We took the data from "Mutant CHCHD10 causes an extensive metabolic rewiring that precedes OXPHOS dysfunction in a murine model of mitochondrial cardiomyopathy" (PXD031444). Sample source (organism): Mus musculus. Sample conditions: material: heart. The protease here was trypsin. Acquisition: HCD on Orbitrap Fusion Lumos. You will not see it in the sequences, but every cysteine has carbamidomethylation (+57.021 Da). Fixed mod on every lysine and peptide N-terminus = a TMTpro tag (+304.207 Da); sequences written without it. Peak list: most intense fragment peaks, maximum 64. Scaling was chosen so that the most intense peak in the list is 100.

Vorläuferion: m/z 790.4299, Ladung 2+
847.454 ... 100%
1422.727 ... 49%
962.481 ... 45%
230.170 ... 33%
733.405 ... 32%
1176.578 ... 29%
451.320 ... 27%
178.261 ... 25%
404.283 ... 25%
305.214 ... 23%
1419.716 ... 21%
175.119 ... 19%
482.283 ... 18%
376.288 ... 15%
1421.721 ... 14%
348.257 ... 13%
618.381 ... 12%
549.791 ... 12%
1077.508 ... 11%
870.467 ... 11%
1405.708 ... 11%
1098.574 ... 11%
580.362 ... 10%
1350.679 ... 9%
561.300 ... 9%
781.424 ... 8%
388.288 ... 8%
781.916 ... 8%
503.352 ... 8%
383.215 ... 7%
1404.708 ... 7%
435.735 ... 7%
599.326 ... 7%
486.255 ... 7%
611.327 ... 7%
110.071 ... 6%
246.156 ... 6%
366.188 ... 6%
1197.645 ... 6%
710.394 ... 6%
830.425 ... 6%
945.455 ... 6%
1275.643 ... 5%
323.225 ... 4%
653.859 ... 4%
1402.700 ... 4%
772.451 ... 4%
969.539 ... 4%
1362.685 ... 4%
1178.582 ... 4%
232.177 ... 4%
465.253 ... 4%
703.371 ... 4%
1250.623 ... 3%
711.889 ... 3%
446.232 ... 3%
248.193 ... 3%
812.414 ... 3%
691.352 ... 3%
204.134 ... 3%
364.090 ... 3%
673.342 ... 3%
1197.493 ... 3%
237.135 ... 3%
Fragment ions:
ion	m/z
y1	175.119
y2	246.156
y3	383.215
y4	482.283
y5	611.327
y6	710.394
y7	847.454
y8	962.481
y9	1077.508
y10	1176.578
b1	404.283
b2	503.352
b3	618.381
b4	733.405
b5	870.467
b5^2+	435.735
b6	969.539
b7	1098.574
b7^2+	549.791
b8	1197.645
b8^2+	599.326
b10^2+	703.371
y3-NH3	366.188
y4-NH3	465.253
y7-NH3	830.425
y8-NH3	945.455
a1	376.288
precursor-H2O^2+	781.424
precursor-NH3^2+	781.916
HV internal	237.135
imm H	110.071
tag ion	305.214
Rank 1: VVDDHVEVHAR (confident)
Mods: only the fixed ones
Molecular formula: C62[13C]7H111N19[15N]2O21
Precursor error: +0.9 ppm
Source protein: Heat shock protein beta-6 (Hspb6, Q5EBG6)
Position in protein: 92-102
Neutral mass: 1578.845 Da